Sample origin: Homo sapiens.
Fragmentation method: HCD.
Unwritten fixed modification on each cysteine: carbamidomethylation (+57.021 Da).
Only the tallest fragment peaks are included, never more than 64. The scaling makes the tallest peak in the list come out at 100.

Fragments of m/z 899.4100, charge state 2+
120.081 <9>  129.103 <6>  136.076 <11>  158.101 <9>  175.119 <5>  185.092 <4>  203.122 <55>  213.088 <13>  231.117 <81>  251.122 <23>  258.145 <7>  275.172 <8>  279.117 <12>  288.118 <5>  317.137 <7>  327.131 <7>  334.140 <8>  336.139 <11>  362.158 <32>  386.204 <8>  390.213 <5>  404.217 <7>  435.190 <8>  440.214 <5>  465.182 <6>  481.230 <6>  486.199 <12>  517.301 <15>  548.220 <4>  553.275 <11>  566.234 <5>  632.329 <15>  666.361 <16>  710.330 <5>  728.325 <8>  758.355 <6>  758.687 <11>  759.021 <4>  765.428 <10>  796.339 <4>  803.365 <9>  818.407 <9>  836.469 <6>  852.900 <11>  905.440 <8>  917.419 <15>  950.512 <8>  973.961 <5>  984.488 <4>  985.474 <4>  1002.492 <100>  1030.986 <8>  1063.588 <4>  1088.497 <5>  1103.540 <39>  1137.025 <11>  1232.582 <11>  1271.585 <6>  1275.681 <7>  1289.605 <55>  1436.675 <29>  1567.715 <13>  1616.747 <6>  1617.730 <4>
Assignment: MVMFGETPSWDLEQK
Confidence: 0.90
Chemical formula: C80H120N18O25S2
Calculated mass: 1796.8113 Da
Source protein: Tetratricopeptide repeat protein 4 (TTC4, O95801)
Position in protein: 305-319
Annotation: [(120.081, "immonium F"), (129.103, "y(1)-H2O"), (185.092, "internal PS"), (203.122, "a(2)"), (231.117, "b(2)"), (251.122, "internal MF-CO"), (258.145, "y(2)-NH3"), (275.172, "y(2)"), (279.117, "internal MF"), (288.118, "internal GET"), (334.140, "internal FGE"), (336.139, "internal MFG"), (362.158, "b(3)"), (386.204, "y(3)-H2O"), (404.217, "y(3)"), (435.190, "internal FGET"), (465.182, "internal MFGE"), (486.199, "internal PSWD"), (517.301, "y(4)"), (632.329, "y(5)"), (710.330, "y(12)-NH3++"), (728.325, "internal PSWDLE"), (796.339, "b(7)"), (818.407, "y(6)"), (905.440, "y(7)"), (984.488, "y(8)-H2O"), (985.474, "y(8)-NH3"), (1002.492, "y(8)"), (1103.540, "y(9)"), (1232.582, "y(10)"), (1271.585, "y(11)-H2O"), (1289.605, "y(11)"), (1436.675, "y(12)"), (1567.715, "y(13)")]